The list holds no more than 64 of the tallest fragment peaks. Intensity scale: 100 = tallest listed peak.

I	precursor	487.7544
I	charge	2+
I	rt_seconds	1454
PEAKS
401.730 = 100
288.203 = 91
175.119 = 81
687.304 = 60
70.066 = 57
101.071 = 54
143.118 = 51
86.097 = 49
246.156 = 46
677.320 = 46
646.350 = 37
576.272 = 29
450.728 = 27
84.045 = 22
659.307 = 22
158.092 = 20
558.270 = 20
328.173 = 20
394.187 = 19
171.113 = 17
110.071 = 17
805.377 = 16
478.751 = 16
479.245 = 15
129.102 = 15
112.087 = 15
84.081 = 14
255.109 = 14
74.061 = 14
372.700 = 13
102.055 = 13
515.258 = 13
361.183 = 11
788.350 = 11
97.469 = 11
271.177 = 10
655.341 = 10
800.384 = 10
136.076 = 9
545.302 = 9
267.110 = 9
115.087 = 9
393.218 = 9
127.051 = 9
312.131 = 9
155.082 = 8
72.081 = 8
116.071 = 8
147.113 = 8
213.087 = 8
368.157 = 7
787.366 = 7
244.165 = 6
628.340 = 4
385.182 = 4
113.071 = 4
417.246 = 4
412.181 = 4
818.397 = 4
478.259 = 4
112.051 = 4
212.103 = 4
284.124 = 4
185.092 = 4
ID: (cam)-DRTQELR
Assignment confidence: 70%
Close rivals: D(cam)RTQELR, probability 20%
Same sequence; the site is what is uncertain.
Measured neutral mass: 973.494 Da
Peak annotations, assuming the first: imm(T) = 74.061; imm(E-18) = 84.045; imm(L/I) = 86.097; imm(Q) = 101.071; imm(E) = 102.055; imm(R-17) = 112.087; y1-17 = 158.092; y1 = 175.119; y2-17 = 271.177; y2 = 288.203; b2-17 = 312.131; y6-17(2+) = 393.218; y6(2+) = 401.730; y3 = 417.246; prec-18(2+) = 478.751; prec-17(2+) = 479.245; int(RTQE) = 515.258; y4 = 545.302; y5-18 = 628.340; y5 = 646.350; a5 = 659.307; b5 = 687.304; b6 = 800.384

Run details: This sample is of Mus musculus origin. Conditions of this sample: genotype: wild type. Protease for the digest: trypsin. Measured on Q Exactive Plus (HCD).